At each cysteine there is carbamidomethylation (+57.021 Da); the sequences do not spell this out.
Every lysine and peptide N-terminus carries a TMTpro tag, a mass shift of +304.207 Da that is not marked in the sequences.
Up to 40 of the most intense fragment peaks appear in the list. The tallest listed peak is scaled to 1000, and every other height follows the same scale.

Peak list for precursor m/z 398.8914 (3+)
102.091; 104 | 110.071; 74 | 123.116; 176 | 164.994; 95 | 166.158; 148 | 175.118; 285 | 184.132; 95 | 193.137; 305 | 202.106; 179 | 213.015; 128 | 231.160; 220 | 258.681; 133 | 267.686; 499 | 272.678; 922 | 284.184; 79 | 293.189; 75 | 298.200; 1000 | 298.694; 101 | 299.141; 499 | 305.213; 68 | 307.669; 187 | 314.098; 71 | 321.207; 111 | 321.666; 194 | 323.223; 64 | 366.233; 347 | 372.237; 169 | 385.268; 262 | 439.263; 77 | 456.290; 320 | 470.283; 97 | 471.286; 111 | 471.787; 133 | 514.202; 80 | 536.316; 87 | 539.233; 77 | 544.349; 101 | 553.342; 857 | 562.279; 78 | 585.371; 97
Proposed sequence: RT[Phospho]PPAIR (95%)
Modified residues: phosphorylation on T2; Calculated monoisotopic mass: 1193.6606 Da; Error: -6.9 ppm; Intensity explained: 41%; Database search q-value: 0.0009; Observed mass: 1193.652 Da
Peak assignments: [(175.118, "y1 +R"), (456.290, "y4 +PAI"), (553.342, "y5 +P"), (231.160, "b1^2 +R"), (321.666, "b2^2 +T[Phospho]"), (439.263, "y4-NH3"), (536.316, "y5-NH3"), (544.349, "b2-H3PO4"), (272.678, "b2-H3PO4^2"), (321.207, "b3-H3PO4^2"), (366.233, "precursor-H3PO4^3"), (305.213, "cleaved tag")]

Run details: Sample conditions: fraction: 6. Cleaved with trypsin. Ions fragmented via HCD.